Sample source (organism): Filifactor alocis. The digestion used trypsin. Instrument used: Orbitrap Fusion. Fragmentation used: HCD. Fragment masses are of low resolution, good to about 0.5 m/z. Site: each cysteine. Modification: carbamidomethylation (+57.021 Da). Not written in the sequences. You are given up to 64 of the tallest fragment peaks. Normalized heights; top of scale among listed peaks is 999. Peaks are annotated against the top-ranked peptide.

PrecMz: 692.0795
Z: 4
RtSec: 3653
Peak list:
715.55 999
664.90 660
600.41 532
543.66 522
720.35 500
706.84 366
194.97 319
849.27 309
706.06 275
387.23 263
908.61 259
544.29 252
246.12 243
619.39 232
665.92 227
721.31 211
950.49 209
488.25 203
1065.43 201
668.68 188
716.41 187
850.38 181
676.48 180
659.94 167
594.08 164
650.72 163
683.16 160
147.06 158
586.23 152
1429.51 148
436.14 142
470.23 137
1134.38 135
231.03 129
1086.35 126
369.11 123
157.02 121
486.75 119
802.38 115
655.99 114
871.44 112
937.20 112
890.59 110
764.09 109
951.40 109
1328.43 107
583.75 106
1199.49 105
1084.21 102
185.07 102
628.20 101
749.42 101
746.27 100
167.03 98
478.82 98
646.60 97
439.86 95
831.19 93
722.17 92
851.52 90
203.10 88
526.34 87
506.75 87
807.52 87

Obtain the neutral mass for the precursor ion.
2764.289 Da, obtained as 4 × (m/z − 1.00728).

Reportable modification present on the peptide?
None to report.

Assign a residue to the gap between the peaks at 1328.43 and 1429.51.
gap=101.08; residue=threonine (T); residue mass=101.05

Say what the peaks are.
b12++	715.55
b11++	664.90
b10++	600.41
b9++	543.66
y6	720.35
b2	194.97
y7	849.27
b16++	908.61
y2	246.12
y5	619.39
y6 M+1	721.31
y8	950.49
y4	488.25
y9	1065.43
y12++	668.68
y7 M+1	850.38
y12-H2O++	659.94
y1	147.06
b12	1429.51
y4-H2O	470.23
b9	1086.35
b8++	486.75
b13++	764.09
y8 M+1	951.40
b11	1328.43
b10	1199.49
a2	167.03
b14++	807.52

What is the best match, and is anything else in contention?
GHDTIRYENIETPSSDTETMEIVK
Confidence: 0.99

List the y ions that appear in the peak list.
y1, y2, y4, y5, y6, y7, y8, y9 and y12.